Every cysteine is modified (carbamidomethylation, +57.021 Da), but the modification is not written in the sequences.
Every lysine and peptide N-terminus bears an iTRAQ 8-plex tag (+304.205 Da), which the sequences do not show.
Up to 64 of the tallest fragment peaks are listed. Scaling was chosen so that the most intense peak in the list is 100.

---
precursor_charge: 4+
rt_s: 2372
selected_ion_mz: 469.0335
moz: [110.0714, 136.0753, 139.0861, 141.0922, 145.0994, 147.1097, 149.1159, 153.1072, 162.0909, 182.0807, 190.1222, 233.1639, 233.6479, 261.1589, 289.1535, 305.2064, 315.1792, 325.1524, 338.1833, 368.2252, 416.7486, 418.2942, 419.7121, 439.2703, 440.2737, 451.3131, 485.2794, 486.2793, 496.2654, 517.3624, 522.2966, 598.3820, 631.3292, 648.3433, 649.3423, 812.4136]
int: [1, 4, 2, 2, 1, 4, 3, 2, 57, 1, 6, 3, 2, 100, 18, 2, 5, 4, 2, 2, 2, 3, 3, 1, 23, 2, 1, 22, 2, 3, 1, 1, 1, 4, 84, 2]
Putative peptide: LVVVDPNPHFK (prob. 0.90)
Monoisotopic mass: 1872.1083 Da
Mass error: -1.8 ppm
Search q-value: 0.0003
From protein: Putative methyltransferase-like protein 7A (C7M84_007914, A0A423TB59)
Measured neutral mass: 1872.105 Da
Interpreted peaks: 110.0714 is Imm-H, 368.2252 is y3++, 416.7486 is y4++, 418.2942 is b1+, 451.3131 is y1+, 517.3624 is b2+, 522.2966 is y6++, 598.3820 is y2+

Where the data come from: Material from Penaeus vannamei was analysed. Experimental condition: material: hepatopancreas; treatment: white spot syndrome virus infection; time: 12 h post infection. Digestion protease: trypsin. Run on Q Exactive HF.